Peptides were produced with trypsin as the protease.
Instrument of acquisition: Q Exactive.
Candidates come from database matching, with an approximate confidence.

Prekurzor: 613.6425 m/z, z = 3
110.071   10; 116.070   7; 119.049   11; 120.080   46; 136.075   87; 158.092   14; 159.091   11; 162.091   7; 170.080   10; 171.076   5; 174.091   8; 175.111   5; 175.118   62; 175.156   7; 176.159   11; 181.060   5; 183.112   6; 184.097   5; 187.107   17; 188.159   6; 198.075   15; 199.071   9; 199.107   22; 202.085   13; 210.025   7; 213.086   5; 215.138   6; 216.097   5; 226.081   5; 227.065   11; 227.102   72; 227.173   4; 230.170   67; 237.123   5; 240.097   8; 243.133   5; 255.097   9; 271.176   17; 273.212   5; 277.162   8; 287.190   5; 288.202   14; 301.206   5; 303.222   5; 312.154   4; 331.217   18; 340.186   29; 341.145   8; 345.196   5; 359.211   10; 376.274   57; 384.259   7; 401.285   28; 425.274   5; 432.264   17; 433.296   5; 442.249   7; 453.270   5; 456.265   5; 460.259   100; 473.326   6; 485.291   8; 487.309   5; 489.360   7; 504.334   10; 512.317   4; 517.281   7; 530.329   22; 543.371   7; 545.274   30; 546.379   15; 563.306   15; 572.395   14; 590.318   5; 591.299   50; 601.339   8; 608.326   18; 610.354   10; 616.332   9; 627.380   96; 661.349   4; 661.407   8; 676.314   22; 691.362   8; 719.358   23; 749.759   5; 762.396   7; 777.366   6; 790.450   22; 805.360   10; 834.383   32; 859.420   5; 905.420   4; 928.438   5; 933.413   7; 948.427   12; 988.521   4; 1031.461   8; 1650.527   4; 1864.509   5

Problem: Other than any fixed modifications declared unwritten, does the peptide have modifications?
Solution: Yes, this peptide carries a TMT 6/10/11-plex tag on the N-terminus.

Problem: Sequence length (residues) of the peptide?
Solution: 13 residues.

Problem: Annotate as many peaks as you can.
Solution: 175.118 (y1 +R), 288.202 (y2 +L), 401.285 (y3 +I), 530.329 (y4 +E), 627.380 (y5 +P), 790.450 (y6 +Y), 331.217 (b1 +(+229.16)-T), 460.259 (b2 +E), 591.299 (b3 +M), 719.358 (b4 +Q), 834.383 (b5 +D), 948.427 (b6 +N), 158.092 (y1-NH3), 271.176 (y2-NH3), 384.259 (y3-NH3), 512.317 (y4-H2O), 610.354 (y5-NH3), 442.249 (b2-H2O), 1031.461 (b7-H2O), 303.222 (a1), 432.264 (a2), 563.306 (a3), 691.362 (a4), 199.107 (internal PE-CO), 215.138 (internal EI-CO), 216.097 (internal NT), 227.102 (internal PE), 227.173 (internal IL), 243.133 (internal EI), 340.186 (internal PEI), 453.270 (internal PEIL), 136.075 (imm Y), 230.170 (tag ion)

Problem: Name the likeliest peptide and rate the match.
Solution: (+229.16)-TEMQDNTYPEILR 99%

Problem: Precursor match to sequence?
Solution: The m/z calculates to 613.6434, so the error is -1.4 ppm.

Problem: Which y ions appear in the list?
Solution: y1, y2, y3, y4, y5 and y6.